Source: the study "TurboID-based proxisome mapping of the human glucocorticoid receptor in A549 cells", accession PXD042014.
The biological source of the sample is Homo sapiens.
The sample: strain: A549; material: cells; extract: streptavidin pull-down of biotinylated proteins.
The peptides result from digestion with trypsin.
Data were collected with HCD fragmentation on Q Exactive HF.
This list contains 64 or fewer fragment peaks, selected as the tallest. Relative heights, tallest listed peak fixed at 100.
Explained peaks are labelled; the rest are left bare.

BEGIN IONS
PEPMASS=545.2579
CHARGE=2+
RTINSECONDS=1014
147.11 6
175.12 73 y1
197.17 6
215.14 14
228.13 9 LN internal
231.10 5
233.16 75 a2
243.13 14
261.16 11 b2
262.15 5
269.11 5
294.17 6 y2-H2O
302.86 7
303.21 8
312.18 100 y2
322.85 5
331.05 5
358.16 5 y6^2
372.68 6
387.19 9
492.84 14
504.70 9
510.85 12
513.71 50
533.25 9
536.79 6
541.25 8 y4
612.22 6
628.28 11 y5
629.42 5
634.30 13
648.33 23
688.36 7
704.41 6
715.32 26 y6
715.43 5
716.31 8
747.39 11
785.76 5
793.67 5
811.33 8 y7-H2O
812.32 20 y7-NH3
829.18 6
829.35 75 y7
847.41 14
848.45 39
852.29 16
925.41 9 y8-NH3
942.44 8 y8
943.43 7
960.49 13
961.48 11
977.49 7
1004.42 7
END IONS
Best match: FLNSSNDHR (0.99)
PTMs: none
Chemical formula: C45H68N16O16
Calculated monoisotopic mass: 1088.4999 Da
Precursor error: +1.2 ppm
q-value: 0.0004